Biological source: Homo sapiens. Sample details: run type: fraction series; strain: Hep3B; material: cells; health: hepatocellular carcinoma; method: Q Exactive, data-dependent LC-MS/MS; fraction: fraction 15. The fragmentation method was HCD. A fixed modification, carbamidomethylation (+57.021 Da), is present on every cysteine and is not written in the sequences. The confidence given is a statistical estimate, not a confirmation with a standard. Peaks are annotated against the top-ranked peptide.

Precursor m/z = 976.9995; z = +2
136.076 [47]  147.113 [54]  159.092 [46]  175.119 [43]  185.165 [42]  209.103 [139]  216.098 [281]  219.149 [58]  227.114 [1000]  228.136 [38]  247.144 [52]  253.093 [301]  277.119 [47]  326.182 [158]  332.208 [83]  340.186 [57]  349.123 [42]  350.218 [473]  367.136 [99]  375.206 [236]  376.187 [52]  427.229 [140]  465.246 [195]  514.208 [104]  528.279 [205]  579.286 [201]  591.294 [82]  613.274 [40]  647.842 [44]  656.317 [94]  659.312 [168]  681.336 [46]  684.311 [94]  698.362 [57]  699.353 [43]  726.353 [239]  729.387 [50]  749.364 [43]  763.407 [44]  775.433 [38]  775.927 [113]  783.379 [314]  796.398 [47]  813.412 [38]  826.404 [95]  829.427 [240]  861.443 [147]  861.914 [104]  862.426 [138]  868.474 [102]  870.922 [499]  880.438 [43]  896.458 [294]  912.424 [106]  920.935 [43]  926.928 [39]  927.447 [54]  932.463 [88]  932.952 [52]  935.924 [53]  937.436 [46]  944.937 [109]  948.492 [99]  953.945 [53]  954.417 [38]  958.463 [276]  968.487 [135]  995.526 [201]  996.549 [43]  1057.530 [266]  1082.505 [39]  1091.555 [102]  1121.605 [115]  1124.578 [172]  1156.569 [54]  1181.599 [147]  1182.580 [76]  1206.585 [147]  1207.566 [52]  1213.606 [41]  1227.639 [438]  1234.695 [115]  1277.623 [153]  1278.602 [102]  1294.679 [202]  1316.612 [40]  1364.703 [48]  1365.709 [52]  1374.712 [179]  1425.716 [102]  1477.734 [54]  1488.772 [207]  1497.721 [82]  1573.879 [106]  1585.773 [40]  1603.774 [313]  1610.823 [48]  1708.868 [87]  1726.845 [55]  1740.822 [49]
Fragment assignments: 227.114 [y2] | 870.922 [y16++] | 350.218 [b3] | 1227.639 [y12] | 783.379 [b7] | 1603.774 [y15] | 253.093 [HD internal] | 896.458 [b8] | 958.463 [y9] | 1057.530 [y10] | 829.427 [y8] | 726.353 [b6] | 1488.772 [y14] | 528.279 [y5] | 1294.679 [b12] | 995.526 [b9] | 579.286 [b5] | 465.246 [b4] | 1374.712 [y13] | 1124.578 [b10] | 659.312 [y6] | 326.182 [y3] | 1181.599 [b11] | 427.229 [y4] | 209.103 [y2-H2O] | 968.487 [precursor-NH3++] | 861.914 [y16-H2O++] | 1425.716 [b13] | 367.136 [HDN internal] | 932.463 [b17++] | 1708.868 [b16-H2O] | 332.208 [b3-H2O] | 591.294 [b11++] | 698.362 [a6] | 927.447 [y17++] | 1740.822 [y16] | 647.842 [b12++] | 185.165 [a2] | 1585.773 [y15-H2O]
Likeliest peptide: VIHDNFGIVEGLMTTVHA - confident
Formula: C87H137N23O26S
Theoretical neutral mass: 1951.9826 Da
Intensity explained: 64%
Backbone bonds with an ion: 17 of 17
From protein: Glyceraldehyde-3-phosphate dehydrogenase (GAPDH, P04406)
Position in protein: 163-180
Precursor neutral mass: 1951.984 Da
Stretches of unproven order: none